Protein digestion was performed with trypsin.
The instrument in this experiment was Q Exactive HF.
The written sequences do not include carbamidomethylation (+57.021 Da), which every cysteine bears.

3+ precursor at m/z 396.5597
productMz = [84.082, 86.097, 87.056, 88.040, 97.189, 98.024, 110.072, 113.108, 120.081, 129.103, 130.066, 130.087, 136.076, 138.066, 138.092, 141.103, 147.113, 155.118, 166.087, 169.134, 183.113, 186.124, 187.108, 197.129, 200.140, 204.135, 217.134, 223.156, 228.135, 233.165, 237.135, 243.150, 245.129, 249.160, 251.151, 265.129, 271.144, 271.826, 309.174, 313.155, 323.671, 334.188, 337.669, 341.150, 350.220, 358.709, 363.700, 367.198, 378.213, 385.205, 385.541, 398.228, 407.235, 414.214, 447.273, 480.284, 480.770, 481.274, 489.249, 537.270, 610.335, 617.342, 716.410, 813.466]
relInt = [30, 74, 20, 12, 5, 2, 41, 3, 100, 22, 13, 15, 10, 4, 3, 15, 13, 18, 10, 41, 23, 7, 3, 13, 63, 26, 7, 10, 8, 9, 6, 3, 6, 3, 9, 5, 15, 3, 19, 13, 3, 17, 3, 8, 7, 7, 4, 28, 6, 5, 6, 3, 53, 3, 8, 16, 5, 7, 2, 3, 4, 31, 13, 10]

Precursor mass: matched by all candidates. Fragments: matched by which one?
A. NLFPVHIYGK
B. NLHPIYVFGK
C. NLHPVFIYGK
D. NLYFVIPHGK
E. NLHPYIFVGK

Answer: A, NLFPVHIYGK. b and y ions matched: 12 for A, 4 for B, 6 for C, 4 for D and 5 for E.

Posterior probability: 0.99
Annotated peaks:
ion	m/z
imm(K-17)	84.082
imm(L/I)	86.097
a1	87.056
imm(H)	110.072
imm(F)	120.081
y1-18	129.103
y1-17	130.087
imm(Y)	136.076
y1	147.113
int(PV-28)	169.134
y2-18	186.124
y2-17	187.108
int(PV)	197.129
a2	200.140
y2	204.135
int(FP-28)	217.134
int(HI-28)	223.156
b2	228.135
int(VH)	237.135
int(FP)	245.129
int(HI)	251.151
y7(3+)	271.826
y5(2+)	309.174
int(PVH)	334.188
int(VHI)	350.220
y6(2+)	358.709
y3	367.198
y7(2+)	407.235
int(HIY)	414.214
int(PVHI)	447.273
y4	480.284
y8(2+)	480.770
int(PVHIY)	610.335
y5	617.342
y6	716.410
y7	813.466